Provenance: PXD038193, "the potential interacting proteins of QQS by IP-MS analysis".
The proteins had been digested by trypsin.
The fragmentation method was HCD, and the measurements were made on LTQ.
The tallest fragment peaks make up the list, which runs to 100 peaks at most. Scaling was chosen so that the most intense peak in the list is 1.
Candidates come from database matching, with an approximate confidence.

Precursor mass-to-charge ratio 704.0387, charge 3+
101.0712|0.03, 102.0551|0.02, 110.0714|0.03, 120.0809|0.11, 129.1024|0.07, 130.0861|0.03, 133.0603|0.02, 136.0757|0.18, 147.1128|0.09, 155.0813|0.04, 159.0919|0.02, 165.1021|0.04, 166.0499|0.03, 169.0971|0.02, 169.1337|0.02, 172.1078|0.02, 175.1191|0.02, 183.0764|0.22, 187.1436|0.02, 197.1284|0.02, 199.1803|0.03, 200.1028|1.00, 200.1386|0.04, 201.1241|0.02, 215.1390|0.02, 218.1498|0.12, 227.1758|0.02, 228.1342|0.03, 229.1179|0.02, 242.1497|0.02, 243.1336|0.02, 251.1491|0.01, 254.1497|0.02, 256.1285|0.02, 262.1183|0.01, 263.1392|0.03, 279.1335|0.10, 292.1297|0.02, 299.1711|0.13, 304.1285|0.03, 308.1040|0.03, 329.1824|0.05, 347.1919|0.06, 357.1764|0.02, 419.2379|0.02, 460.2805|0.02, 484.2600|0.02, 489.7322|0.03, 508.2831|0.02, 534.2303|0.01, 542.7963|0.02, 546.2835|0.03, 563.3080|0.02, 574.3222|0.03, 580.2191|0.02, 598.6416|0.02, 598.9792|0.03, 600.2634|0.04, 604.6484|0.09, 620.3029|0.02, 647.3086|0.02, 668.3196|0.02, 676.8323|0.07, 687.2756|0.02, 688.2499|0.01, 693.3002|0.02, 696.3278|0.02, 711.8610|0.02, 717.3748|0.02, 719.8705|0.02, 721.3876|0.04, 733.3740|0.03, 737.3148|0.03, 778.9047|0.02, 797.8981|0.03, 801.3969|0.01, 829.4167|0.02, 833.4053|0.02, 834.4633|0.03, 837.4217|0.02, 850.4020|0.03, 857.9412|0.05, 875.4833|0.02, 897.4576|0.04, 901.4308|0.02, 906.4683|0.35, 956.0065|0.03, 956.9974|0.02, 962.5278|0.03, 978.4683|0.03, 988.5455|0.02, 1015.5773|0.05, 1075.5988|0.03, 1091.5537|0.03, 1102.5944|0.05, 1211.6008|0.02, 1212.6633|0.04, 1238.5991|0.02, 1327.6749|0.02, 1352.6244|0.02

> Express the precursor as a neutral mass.
2109.094 Da, i.e. (m/z − 1.00728) × 3.

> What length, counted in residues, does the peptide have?
Residues: 19.

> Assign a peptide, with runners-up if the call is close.
- AQVPGTTQDHLQIFNIEAK [99%]

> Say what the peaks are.
y1 = 147.11, y2 = 218.15, y3 = 347.19, y4 = 460.28, y5 = 574.32, y6 = 721.39, y7 = 834.46, y8 = 962.53, y9 = 1075.60, y10 = 1212.66, y13++ = 778.90, y15++ = 857.94, y16++ = 906.47, y16+++ = 604.65, y17++ = 956.01, b2 = 200.10, b3 = 299.17, y1-H2O = 129.10, y1-NH3 = 130.09, y2-H2O = 200.14, y2-NH3 = 201.12, y3-H2O = 329.18, y12-NH3++ = 719.87, y16-H2O++ = 897.46, b2-NH3 = 183.08, a2 = 172.11, internal PG = 155.08, internal VP-CO = 169.13, internal VP = 197.13, internal IE-CO = 215.14, internal QV = 228.13, internal LQ = 242.15, internal IE = 243.13, internal HL = 251.15, internal VPG = 254.15, internal PGT = 256.13, internal FN = 262.12, internal NIE = 357.18, internal PGTTQD = 600.26, immonium Q = 101.07, immonium E = 102.06, immonium H = 110.07, immonium F = 120.08